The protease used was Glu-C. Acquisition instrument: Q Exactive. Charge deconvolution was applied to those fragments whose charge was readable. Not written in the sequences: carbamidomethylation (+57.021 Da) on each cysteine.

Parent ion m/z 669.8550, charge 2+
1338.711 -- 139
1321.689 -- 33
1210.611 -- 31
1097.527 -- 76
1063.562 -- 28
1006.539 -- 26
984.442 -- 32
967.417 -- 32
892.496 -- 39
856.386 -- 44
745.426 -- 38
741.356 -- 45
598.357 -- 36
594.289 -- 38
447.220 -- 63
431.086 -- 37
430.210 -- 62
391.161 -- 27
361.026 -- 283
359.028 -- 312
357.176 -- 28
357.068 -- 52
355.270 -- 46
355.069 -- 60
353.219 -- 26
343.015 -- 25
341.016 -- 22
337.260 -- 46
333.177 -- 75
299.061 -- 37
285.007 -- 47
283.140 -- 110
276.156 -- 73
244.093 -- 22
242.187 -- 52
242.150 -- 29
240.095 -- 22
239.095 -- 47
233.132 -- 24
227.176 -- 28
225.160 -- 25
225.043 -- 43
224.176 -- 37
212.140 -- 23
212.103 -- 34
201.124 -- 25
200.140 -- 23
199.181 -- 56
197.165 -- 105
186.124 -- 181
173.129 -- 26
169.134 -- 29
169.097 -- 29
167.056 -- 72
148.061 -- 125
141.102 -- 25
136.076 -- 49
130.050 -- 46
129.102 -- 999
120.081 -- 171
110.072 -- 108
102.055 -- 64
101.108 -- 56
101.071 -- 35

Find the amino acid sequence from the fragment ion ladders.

Precursor m/z 669.8550 at 2+ works out to 1337.695 Da neutral mass.

y series, reading in from the C-terminus, initial value water plus a proton (19.018):
y1 148.061: +129.043 = E
y2 276.156: +128.095 = K
y3 333.177: +57.021 = G
y4 447.220: +114.043 = N
y5 594.289: +147.069 = F
y6 741.356: +147.067 = F
y7 856.386: +115.030 = D
y8 984.442: +128.056 = Q
y9 1097.527: +113.085 = L/I
y10 1210.611: +113.084 = L/I
MH+ exceeds the last y ion by 128.09, corresponding to K

In the b series, reading runs from the N-terminus and begins at a proton (1.007):
b2 242.187: +241.180 = possibly K + L/I
b3 355.270: +113.083 = L/I
b5 598.357: +243.087 = possibly D + Q, or E + N, or G + W
b6 745.426: +147.069 = F
b7 892.496: +147.070 = F
b8 1006.539: +114.043 = N
b9 1063.562: +57.023 = G
MH+ - H2O - last b ion: 257.13 = possibly A + W, or E + K, or R + T

Answer: the peptide is KLLQDFFNGKE, with calculated mass 1337.698 Da. The masses do not tell L from I, so that choice is not read from the ladders.

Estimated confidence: 99%
Marked peaks: 148.06 y1, 276.16 y2, 333.18 y3, 447.22 y4, 594.29 y5, 741.36 y6, 856.39 y7, 984.44 y8, 1097.53 y9, 1210.61 y10, 242.19 b2, 355.27 b3, 598.36 b5, 745.43 b6, 892.50 b7, 1006.54 b8, 1063.56 b9, 130.05 y1-H2O, 967.42 y8-NH3, 224.18 b2-H2O, 225.16 b2-NH3, 337.26 b3-H2O, 101.11 a1, 1338.71 precursor, 357.18 internal-LQD, 391.16 internal-QDF, 101.07 imm. Q, 102.06 imm. E, 120.08 imm. F